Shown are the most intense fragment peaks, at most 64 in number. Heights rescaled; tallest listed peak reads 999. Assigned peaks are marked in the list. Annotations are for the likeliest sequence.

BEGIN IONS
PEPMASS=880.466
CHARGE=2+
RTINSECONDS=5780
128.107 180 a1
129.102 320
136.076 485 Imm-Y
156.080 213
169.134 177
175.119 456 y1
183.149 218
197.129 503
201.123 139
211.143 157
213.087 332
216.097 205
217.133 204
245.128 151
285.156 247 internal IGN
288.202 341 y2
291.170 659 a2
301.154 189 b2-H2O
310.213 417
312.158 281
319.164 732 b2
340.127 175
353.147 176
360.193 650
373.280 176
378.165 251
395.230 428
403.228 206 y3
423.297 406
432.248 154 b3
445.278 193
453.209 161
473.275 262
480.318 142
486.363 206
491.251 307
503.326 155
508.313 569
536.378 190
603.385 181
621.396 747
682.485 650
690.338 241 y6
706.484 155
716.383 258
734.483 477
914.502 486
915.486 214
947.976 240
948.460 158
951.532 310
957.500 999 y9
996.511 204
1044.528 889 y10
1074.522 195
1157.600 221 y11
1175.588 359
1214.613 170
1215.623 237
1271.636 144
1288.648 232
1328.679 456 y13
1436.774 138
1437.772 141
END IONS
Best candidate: [Acetyl]-LYIGNLSPAVTADDLR (0.85)
Mods: acetylation on the N-terminus
Monoisotopic mass: 1758.9152 Da
Share of listed intensity explained: 32%
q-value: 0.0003
Protein: Insulin-like growth factor 2 mRNA-binding protein 2 (Igf2bp2, Q5SF07)
Protein positions: 5-20
Protein's organism: Mus musculus
Measured neutral mass: 1758.917 Da
Order not fixed by the main ion series: L1-Y2, G4-N5, P8-V10, T11-D13

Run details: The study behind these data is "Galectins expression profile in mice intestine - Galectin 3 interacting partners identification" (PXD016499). The sample was obtained from Mus musculus. Recorded for this sample: strain: C57BL/6; material: jejunum enterocytes. Cleaved with trypsin. Fragmentation used: HCD.